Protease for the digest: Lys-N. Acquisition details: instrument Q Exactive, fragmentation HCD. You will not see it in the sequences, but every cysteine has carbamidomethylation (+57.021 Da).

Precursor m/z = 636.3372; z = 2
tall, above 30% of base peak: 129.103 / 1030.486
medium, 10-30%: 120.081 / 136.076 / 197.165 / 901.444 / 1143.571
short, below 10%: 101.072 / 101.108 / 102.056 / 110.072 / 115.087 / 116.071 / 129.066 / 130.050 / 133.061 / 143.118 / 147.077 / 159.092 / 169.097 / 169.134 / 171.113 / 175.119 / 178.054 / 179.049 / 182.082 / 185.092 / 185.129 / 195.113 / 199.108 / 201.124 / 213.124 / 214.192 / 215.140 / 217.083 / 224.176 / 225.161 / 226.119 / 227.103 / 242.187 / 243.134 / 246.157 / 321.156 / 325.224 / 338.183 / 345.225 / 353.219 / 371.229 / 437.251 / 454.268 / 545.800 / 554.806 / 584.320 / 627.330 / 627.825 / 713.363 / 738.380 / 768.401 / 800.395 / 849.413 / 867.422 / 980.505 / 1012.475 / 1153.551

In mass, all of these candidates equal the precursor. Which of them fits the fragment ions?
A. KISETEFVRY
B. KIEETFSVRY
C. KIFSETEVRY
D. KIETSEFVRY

Option D. Count the b and y ions that match: 9 for A, 9 for B, 7 for C and 12 for D.

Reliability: 99%
Annotated peaks: {"1030.486": "y8", "1143.571": "y9", "901.444": "y7", "136.076": "immonium Y", "120.081": "immonium F", "800.395": "y6", "1012.475": "y8-H2O", "584.320": "y4", "242.187": "b2", "101.108": "a1", "224.176": "b2-H2O", "713.363": "y5", "214.192": "a2", "102.056": "immonium E", "225.161": "b2-NH3", "338.183": "y2", "353.219": "b3-H2O", "215.140": "int. IE-CO", "627.825": "parent-NH3 2+", "371.229": "b3", "243.134": "int. IE", "321.156": "y2-NH3", "182.082": "y1", "627.330": "parent-H2O 2+", "437.251": "y3", "545.800": "b9 2+", "217.083": "int. SE", "454.268": "b4-H2O"}